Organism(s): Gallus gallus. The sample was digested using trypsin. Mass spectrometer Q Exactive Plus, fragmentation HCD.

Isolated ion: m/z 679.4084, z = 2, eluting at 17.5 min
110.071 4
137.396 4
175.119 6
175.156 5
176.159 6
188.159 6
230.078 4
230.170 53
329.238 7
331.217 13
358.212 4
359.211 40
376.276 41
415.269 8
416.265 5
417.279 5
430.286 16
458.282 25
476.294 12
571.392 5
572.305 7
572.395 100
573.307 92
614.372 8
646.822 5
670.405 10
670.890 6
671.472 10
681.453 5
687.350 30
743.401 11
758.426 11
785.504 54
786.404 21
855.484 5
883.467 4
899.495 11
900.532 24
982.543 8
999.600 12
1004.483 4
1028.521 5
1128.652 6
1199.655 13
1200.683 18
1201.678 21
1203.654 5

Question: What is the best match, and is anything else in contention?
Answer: (+229.16)-EVN(+0.98)NVPVK(+229.16) [99%]

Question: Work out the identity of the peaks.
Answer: internal-N(+0.98)N (230.078), intact tag (230.170), a1 (331.217), b1 (359.211), y1 (376.276), a2 (430.286), b2 (458.282), y3 (572.395), b3 (573.307), parent-H2O^2 (670.405), parent-NH3^2 (670.890), y4 (671.472), b4 (687.350), a5 (758.426), y5 (785.504), b5 (786.404), b6 (883.467), y6 (900.532), b7 (982.543), y7 (999.600)

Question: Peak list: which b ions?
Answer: b1, b2, b3, b4, b5, b6 and b7.

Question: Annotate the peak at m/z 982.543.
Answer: That's b7 at m/z 982.543, in other words the first 7 residues (EVNNVPV), charge 1+.

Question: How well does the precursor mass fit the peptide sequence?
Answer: Theoretical m/z = 679.4082, thus error = +0.3 ppm.